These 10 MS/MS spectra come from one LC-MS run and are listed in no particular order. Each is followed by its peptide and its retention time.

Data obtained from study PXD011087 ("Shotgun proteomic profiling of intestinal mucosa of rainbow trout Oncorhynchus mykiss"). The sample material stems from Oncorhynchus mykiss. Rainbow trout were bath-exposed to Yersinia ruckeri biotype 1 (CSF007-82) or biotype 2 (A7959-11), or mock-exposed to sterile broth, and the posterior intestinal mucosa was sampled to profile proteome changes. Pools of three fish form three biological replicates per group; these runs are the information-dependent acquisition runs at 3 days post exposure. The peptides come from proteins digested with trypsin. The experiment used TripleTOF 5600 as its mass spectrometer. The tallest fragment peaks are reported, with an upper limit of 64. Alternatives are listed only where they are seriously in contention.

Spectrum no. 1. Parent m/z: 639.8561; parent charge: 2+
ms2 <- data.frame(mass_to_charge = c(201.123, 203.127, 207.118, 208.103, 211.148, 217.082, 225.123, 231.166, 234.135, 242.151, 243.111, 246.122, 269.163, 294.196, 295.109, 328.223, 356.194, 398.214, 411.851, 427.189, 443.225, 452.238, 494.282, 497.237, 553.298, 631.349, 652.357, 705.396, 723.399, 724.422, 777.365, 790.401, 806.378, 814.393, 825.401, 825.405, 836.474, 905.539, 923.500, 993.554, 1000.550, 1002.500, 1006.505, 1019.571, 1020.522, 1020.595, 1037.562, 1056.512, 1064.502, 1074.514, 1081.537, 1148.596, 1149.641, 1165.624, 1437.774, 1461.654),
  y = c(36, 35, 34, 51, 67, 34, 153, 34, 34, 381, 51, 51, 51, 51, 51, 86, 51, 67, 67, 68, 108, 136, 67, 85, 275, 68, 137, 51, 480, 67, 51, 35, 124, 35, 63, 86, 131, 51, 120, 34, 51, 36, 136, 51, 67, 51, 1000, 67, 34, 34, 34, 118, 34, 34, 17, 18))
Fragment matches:
553.298: y5
652.357: y6 +V
723.399: y7 +A
836.474: y8 +L
1037.562: y10 +NS
1165.624: y11 +Q
242.151: b2 +IQ
356.194: b3 +N
443.225: b4 +S
705.396: y7-H2O
1019.571: y10-H2O
1020.522: y10-NH3
1148.596: y11-NH3
225.123: b2-NH3
631.349: prec-NH3++
201.123: internal SL
Shortlist:
* IQNSLAVTGTFK	99%
Retention time: 46.9 min

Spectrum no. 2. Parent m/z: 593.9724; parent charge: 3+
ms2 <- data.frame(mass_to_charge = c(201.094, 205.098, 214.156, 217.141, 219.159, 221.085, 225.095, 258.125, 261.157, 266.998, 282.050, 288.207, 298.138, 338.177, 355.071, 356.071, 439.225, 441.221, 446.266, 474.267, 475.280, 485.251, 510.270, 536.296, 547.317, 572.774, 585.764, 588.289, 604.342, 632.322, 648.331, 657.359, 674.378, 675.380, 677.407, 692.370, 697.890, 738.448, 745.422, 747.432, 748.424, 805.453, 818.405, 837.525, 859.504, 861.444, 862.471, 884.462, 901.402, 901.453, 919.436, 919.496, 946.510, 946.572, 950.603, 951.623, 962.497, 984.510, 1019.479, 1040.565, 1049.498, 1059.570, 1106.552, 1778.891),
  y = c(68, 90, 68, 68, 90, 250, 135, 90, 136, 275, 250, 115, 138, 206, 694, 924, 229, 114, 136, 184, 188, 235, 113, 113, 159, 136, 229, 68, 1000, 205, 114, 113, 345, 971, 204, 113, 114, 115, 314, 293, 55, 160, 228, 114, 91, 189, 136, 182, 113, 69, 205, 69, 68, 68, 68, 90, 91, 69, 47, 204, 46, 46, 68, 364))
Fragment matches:
446.266: y4
547.317: y5 +T
604.342: y6 +G
675.380: y7 +A
861.444: y8 +W
962.497: y9 +T
648.331: y11++ +FW
225.095: b2 +SH
338.177: b3 +I
485.251: b4 +F
632.322: b5 +F
818.405: b6 +W
919.436: b7 +T
657.359: y7-H2O
901.453: b7-H2O
588.289: prec-NH3+++
Shortlist:
* SHIFFWTWAGTSLAR	99%
Retention time: 73.6 min

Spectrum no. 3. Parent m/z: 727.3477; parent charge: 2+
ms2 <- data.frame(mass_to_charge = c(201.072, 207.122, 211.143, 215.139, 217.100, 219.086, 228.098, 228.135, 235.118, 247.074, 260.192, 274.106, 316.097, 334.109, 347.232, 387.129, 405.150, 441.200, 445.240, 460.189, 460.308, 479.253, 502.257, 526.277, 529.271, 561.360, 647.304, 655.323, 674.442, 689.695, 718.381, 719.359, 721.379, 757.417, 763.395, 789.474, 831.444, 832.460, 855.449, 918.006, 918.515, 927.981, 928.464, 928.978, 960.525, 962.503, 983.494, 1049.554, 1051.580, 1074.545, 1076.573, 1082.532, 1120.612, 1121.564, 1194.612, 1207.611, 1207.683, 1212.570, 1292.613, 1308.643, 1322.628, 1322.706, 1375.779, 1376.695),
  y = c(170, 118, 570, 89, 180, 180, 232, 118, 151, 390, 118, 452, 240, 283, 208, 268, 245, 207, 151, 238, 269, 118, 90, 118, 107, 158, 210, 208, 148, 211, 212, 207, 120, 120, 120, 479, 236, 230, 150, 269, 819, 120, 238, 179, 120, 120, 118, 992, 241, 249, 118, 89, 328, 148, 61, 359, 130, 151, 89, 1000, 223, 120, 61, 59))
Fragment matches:
260.192: y2 +LK
347.232: y3 +S
460.308: y4 +L
561.360: y5 +T
674.442: y6 +L
789.474: y7 +D
918.515: y8 +E
1049.554: y9 +M
1120.612: y10 +A
1207.611: y11 +S
1322.628: y12 +D
247.074: b2 +MD
334.109: b3 +S
405.150: b4 +A
316.097: b3-H2O
387.129: b4-H2O
Shortlist:
* MDSAMEDLTLSLK	99%
Retention time: 67.3 min

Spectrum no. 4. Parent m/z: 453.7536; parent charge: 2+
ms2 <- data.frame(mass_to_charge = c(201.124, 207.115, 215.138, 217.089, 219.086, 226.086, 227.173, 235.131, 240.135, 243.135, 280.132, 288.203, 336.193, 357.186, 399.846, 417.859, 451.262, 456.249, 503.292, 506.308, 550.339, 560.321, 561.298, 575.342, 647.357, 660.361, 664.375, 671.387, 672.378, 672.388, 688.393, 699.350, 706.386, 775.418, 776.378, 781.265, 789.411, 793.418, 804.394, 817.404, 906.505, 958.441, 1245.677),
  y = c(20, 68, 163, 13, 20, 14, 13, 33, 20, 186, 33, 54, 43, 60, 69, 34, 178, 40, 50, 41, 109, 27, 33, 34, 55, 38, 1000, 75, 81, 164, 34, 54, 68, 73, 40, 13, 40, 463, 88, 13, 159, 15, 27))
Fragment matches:
288.203: y2 +IR
451.262: y3 +Y
550.339: y4 +V
664.375: y5 +N
793.418: y6 +E
243.135: b2 +IE
456.249: b4 +NV
647.357: y5-NH3
775.418: y6-H2O
215.138: a2
906.505: prec
Shortlist:
* IENVYIR	99%
Retention time: 37.6 min

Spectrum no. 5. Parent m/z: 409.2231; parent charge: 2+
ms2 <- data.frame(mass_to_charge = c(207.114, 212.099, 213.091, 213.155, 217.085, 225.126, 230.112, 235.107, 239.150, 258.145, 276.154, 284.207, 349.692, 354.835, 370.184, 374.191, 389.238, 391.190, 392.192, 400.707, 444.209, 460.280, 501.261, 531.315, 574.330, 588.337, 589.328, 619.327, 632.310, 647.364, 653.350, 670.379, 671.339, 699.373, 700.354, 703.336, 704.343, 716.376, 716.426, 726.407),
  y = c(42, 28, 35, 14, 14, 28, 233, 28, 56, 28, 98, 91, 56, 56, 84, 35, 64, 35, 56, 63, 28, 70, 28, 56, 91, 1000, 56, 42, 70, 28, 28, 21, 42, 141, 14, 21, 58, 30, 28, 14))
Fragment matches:
276.154: y2 +EK
389.238: y3 +L
460.280: y4 +A
531.315: y5 +A
588.337: y6 +G
230.112: b2 +TQ
671.339: b7
258.145: y2-H2O
699.373: y7-NH3
349.692: y7-H2O++
212.099: b2-H2O
213.091: b2-NH3
400.707: prec-NH3++
Shortlist:
* TQGAALEK	99%
Retention time: 13.3 min

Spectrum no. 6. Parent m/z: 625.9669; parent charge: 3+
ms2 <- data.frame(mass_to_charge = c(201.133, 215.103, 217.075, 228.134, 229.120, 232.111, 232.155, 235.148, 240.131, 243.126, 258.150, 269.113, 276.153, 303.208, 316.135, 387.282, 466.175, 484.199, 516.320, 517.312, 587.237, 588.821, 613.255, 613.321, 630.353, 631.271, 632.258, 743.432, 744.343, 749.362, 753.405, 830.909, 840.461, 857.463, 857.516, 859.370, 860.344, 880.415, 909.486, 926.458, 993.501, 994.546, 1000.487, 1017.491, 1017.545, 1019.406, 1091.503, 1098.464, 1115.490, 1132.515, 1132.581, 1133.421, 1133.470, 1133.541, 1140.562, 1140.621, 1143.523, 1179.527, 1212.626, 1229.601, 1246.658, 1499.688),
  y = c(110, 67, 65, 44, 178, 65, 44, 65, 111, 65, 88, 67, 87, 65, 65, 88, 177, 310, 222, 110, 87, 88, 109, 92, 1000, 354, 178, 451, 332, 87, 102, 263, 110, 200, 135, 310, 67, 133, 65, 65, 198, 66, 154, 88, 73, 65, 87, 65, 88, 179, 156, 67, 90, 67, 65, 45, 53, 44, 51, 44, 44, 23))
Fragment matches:
516.320: y4
630.353: y5 +N
743.432: y6 +L
484.199: b4
631.271: b5 +F
316.135: b5++
744.343: b6 +L
859.370: b7 +D
1019.406: b8 +C(cam)
1133.470: b9 +N
613.321: y5-NH3
840.461: y7-NH3
1000.487: y8-NH3
613.255: b5-H2O
228.134: internal NL
Shortlist:
* HMNTFLDC(cam)NLNELVR	99%
Retention time: 66.1 min

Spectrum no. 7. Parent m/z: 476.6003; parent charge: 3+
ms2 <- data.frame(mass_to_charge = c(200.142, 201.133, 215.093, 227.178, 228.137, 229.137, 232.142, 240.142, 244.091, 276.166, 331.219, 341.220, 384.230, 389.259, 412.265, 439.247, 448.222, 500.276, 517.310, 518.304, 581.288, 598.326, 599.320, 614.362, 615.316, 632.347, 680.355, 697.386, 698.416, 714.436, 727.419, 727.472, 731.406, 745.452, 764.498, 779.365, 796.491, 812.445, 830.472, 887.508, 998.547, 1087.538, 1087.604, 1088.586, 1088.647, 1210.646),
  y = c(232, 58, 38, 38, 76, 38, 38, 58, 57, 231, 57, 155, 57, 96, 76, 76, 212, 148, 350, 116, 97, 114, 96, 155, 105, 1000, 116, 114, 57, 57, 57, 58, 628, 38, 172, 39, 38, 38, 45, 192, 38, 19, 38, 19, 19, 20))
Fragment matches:
276.166: y2 +TR
517.310: y4 +QL
632.347: y5 +D
731.406: y6 +V
830.472: y7 +V
887.508: y8 +G
228.137: b2 +NL
341.220: b3 +L
598.326: b6 +AEG
697.386: b7 +V
500.276: y4-NH3
615.316: y5-NH3
581.288: b6-NH3
680.355: b7-NH3
200.142: a2
227.178: internal LL
244.091: internal DQ
Shortlist:
* NLLAEGVVDQLTR	99%
Retention time: 68.0 min

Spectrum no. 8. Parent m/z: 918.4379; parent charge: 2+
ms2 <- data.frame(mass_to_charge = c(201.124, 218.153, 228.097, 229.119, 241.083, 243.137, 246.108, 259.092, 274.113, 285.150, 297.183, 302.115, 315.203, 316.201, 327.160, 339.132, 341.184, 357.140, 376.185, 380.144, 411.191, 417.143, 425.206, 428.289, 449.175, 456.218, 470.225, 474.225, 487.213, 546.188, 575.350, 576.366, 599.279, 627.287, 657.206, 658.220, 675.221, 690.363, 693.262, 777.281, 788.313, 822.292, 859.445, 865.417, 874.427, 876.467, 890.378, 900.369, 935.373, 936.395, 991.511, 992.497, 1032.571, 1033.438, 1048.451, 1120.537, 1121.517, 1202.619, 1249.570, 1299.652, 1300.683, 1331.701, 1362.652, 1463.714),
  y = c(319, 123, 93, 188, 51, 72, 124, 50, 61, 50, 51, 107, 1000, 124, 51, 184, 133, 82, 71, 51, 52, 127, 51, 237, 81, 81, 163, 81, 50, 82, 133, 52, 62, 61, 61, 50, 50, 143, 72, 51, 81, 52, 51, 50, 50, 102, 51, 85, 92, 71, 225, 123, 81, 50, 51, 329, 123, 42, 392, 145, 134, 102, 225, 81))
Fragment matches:
218.153: y2 +AK
315.203: y3 +P
428.289: y4 +L
575.350: y5 +F
876.467: y7 +WD
1120.537: y9 +ED
1249.570: y10 +E
1362.652: y11 +L
1463.714: y12 +T
229.119: b2 +VE
474.225: b5 +SGT
859.445: y7-NH3
201.124: a2
228.097: internal SGT-H2O
241.083: internal EE-H2O
243.137: internal LE
246.108: internal SGT
259.092: internal EE
302.115: internal DW
417.143: internal DWD
546.188: internal EDWD
Shortlist:
* VESGTLEEDWDFLPAK	99%
Retention time: 71.6 min

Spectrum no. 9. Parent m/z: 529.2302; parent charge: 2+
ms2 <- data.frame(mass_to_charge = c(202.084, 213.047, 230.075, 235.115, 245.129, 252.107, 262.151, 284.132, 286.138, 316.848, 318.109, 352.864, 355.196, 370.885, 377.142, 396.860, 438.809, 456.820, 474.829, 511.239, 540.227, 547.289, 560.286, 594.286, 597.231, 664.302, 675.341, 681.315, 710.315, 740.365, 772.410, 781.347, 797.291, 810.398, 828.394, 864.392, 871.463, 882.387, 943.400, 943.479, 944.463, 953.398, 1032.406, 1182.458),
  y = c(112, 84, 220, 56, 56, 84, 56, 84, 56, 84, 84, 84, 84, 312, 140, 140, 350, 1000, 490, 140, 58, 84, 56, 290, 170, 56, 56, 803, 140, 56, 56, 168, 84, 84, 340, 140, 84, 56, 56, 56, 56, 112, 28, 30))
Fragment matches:
262.151: y2 +SR
594.286: y6
681.315: y7 +S
828.394: y8 +F
943.400: y9 +D
230.075: b2 +ND
377.142: b3 +F
245.129: y2-NH3
664.302: y7-NH3
213.047: b2-NH3
202.084: a2
Shortlist:
* NDFSSGTSSR	99%
Retention time: 16.5 min

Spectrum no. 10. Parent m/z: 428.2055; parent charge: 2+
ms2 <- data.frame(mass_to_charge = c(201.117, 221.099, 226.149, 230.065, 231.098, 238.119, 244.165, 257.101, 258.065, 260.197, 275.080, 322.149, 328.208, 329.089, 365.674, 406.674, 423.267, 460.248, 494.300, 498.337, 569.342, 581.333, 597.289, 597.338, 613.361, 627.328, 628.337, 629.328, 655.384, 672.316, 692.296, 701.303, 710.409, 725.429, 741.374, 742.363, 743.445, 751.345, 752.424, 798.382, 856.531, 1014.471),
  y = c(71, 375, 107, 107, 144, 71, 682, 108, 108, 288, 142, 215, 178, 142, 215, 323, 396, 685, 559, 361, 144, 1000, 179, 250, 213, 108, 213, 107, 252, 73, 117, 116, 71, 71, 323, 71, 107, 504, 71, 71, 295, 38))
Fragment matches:
260.197: y2 +LK
423.267: y3 +Y
494.300: y4 +A
581.333: y5 +S
741.374: y6 +C(cam)
275.080: b2 +NC(cam)
Shortlist:
* NC(cam)SAYLK	98%
Retention time: 23.0 min